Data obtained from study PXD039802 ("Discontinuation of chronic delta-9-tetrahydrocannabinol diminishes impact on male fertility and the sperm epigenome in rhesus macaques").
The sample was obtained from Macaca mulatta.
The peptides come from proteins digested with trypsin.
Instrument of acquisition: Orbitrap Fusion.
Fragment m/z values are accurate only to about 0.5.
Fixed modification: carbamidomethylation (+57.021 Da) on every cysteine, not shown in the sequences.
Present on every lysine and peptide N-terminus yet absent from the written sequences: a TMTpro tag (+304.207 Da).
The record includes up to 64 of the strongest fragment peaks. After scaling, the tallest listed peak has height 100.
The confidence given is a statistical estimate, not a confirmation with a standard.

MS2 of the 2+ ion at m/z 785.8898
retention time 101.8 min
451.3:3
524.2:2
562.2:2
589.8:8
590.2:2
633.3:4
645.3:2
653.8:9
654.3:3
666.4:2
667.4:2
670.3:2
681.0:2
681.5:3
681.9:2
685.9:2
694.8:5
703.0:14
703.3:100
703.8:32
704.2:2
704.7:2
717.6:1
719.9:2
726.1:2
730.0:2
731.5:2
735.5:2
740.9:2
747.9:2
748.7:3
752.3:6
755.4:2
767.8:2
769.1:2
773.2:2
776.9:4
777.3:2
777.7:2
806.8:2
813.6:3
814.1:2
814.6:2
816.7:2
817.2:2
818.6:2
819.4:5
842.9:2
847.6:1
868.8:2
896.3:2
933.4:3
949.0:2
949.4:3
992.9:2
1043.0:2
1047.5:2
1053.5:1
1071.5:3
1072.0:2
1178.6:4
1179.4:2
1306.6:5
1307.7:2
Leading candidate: GEAAWNNMQVF (90%)
Precursor mass error: +5.1 ppm
Backbone bonds with an ion: 6 of 10
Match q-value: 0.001
Peptide ends: one end was not made by the enzyme
Order not shown by the fragments: G1-A3, N7-M8, V10-F11
Ions assigned:
b3: 562.2
b4: 633.3
y6: 752.3
parent-H2O++: 776.9
b5: 819.4
b6: 933.4
b8: 1178.6
b8 M+1: 1179.4
b9: 1306.6
b9 M+1: 1307.7